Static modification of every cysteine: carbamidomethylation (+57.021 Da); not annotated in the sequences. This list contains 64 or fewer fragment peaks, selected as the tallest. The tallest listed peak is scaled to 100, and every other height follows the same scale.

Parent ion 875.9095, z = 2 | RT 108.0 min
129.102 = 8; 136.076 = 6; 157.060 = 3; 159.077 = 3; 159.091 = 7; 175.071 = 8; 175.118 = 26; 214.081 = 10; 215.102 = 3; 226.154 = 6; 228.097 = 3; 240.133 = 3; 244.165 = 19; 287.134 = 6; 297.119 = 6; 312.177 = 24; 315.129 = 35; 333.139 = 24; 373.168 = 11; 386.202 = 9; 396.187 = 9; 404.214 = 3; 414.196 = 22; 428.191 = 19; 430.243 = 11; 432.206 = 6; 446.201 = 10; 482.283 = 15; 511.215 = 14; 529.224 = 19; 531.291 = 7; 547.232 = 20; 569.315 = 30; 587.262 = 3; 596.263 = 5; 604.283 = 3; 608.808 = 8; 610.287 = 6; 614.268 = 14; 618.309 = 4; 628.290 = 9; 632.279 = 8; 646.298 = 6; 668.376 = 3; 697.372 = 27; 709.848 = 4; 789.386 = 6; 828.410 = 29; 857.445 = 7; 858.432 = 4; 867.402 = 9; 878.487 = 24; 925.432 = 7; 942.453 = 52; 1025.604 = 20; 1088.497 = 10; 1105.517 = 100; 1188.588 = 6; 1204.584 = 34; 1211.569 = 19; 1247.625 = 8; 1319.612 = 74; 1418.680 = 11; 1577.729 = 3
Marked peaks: 136.076 = immonium Y, 157.060 = b2-H2O, 159.077 = internal GT, 175.071 = b2, 175.118 = y1, 214.081 = b3-H2O, 215.102 = internal VD, 312.177 = y2, 315.129 = b4-H2O, 333.139 = b4, 373.168 = internal GTVD, 386.202 = internal QSGI, 404.214 = a5, 414.196 = b5-H2O, 432.206 = b5, 482.283 = y4, 529.224 = b6-H2O, 547.232 = b6, 569.315 = y5, 618.309 = a7, 628.290 = b7-H2O, 646.298 = b7, 697.372 = y6, 709.848 = y12 2+, 828.410 = y7, 867.402 = prec-NH3 2+, 925.432 = y8-NH3, 942.453 = y8, 1088.497 = y9-NH3, 1105.517 = y9, 1204.584 = y10, 1319.612 = y11, 1418.680 = y12
Sequences that fit:
1. SSGTVDVYNMQSGIHR	99%
Theoretical neutral mass: 1749.8104 Da | Mass error: -3.4 ppm | Explained intensity: 70% | Backbone bonds with an ion: 12 of 15 | Order not shown by the fragments: G3-T4, G13-I14

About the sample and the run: The sample analysed here came from Homo sapiens. Conditions of this sample: strain: K562; treatment: none (nuclear proteome); extract: nuclear extract, FASP digest; method: label-free, SAX fractionation; fraction: SAX pH 11. Acquired with HCD fragmentation.